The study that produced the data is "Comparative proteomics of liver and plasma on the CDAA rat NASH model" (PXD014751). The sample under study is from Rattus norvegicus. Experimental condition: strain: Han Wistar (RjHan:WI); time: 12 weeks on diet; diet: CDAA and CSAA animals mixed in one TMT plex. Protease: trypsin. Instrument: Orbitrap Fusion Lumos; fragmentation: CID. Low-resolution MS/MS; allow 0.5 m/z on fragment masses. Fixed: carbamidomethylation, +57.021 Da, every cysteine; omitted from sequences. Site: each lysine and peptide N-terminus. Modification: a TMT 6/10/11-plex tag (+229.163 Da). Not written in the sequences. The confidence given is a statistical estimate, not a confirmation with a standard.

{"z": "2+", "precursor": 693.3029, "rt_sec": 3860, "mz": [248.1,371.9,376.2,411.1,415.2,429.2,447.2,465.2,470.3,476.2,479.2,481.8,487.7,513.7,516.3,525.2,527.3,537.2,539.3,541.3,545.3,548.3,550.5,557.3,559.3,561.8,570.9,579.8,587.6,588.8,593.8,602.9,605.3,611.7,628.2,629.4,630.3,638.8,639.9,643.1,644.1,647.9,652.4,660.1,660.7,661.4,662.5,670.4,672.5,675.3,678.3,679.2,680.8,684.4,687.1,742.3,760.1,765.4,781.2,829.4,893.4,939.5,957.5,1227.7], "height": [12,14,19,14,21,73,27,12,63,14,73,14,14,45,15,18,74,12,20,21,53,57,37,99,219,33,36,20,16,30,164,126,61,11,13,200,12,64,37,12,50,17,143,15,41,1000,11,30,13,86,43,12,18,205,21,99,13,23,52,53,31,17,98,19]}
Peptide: M[Oxidation]VEHSQCSY (confident)
Mods: oxidation on M1
Chemical formula: C54[13C]4H89N14[15N]O20S2
Theoretical neutral mass: 1384.5954 Da
Intensity explained: 34%
Bonds covered: 6 of 8
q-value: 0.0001
Precursor neutral mass: 1384.591 Da
Cleavage: one end was not made by the enzyme
Assignments:
* 429.2 = y3
* 539.3 = y4-H2O
* 557.3 = y4
* 559.3 = b7²⁺
* 593.8 = b8-H2O²⁺
* 602.9 = b8²⁺
* 605.3 = b3
* 644.1 = y5
* 684.4 = p-H2O²⁺
* 742.3 = b4
* 781.2 = y6
* 829.4 = b5
* 893.4 = y7-NH3
* 957.5 = b6